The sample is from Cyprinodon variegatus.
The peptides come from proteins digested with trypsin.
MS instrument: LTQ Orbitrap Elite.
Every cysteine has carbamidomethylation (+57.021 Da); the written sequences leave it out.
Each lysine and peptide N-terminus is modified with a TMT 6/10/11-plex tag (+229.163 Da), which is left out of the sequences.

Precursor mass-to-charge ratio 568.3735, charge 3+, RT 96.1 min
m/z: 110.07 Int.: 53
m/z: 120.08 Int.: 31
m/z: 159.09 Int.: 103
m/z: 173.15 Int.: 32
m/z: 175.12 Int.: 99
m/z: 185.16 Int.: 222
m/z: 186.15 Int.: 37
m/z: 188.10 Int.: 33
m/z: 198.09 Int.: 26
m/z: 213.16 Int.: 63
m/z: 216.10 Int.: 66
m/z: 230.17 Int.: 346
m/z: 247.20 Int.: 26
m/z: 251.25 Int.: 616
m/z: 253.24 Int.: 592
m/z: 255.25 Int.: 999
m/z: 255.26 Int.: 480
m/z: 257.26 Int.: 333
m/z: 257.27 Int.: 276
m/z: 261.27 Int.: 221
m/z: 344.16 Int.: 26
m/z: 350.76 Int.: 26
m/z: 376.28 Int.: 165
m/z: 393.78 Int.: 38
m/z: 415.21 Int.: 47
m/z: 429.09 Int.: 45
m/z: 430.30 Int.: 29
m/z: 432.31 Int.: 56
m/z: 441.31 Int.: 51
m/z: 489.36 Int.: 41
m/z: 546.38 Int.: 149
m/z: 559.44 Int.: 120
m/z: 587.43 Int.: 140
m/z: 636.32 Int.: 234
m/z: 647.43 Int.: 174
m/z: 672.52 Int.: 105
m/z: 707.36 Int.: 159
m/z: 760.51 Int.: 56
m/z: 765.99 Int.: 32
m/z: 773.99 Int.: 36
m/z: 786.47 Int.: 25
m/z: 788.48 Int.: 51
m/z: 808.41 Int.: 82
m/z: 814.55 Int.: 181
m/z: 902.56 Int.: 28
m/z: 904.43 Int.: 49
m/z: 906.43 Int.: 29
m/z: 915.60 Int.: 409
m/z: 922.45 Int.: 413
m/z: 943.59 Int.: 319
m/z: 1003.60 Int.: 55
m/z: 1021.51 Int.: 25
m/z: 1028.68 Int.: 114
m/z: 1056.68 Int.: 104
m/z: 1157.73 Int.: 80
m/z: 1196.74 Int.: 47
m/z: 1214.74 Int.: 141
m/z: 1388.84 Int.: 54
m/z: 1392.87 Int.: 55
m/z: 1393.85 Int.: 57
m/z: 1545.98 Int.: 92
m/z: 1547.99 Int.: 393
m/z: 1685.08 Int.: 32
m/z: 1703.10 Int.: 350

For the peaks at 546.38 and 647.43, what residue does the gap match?
Between the peaks lies a gap of 101.05, matching threonine (T), for which the residue mass is 101.05.

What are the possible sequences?
KINELTGIK (99%)

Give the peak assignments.
230.17 -> cleaved tag | 350.76 -> b2(2+) | 376.28 -> y1 | 489.36 -> y2 | 546.38 -> y3 | 559.44 -> a1 | 587.43 -> b1 | 647.43 -> y4 | 672.52 -> a2 | 760.51 -> y5 | 814.55 -> b3 | 915.60 -> a4 | 943.59 -> b4 | 1003.60 -> y7 | 1056.68 -> b5 | 1157.73 -> b6 | 1196.74 -> b7-H2O | 1214.74 -> b7 | 1703.10 -> precursor

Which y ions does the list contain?
y1, y2, y3, y4, y5 and y7.

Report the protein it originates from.
26S proteasome regulatory subunit 7 (A0A3Q2G8X1), residues 58 to 66.